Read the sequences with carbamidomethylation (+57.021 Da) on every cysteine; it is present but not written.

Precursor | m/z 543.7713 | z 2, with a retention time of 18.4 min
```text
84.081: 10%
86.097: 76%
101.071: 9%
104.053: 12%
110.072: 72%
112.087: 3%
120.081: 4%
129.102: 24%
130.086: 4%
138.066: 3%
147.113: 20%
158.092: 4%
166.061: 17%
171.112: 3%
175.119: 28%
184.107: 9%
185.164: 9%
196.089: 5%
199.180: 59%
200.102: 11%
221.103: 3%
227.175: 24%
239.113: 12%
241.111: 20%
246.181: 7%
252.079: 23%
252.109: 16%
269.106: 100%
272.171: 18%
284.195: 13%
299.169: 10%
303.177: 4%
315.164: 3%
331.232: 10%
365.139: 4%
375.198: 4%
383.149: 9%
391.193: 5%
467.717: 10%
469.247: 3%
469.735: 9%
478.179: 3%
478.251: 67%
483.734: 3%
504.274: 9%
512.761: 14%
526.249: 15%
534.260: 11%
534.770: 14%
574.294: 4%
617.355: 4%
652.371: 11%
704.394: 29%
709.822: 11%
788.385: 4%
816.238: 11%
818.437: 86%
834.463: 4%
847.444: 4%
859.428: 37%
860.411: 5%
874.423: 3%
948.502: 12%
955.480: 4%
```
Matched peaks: 175.119 y1 +R, 391.193 y3 +SE, 504.274 y4 +L, 617.355 y5 +L, 704.394 y6 +S, 818.437 y7 +N, 478.251 y8^2+ +H, 269.106 b2 +MH, 383.149 b3 +N, 158.092 y1-NH3, 469.247 y8-H2O^2+, 469.735 y8-NH3^2+, 365.139 b3-H2O, 241.111 a2, 534.770 precursor-H2O^2+, 199.180 LL-CO internal, 227.175 LL internal, 252.109 HN internal, 315.164 NSL internal, 86.097 imm. L/I, 104.053 imm. M, 110.072 imm. H, 112.087 imm. R-NH3
Ranking:
* MHNSLLSER [99%]
Mods: none
Monoisotopic mass: 1085.5288 Da
Mass error: -0.7 ppm
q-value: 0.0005
Protein match: Signal peptidase complex subunit 2 (PSYICH_LOCUS289, A0A9P0CIQ9)
Taxon: Psylliodes chrysocephalus
Residues the ladder does not order: S7-E8

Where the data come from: The origin of the sample is Psylliodes chrysocephalus. Sample details: material: whole body, adult females (pool of 4). The peptides come from proteins digested with trypsin. Spectra from Q Exactive, fragmentation method HCD.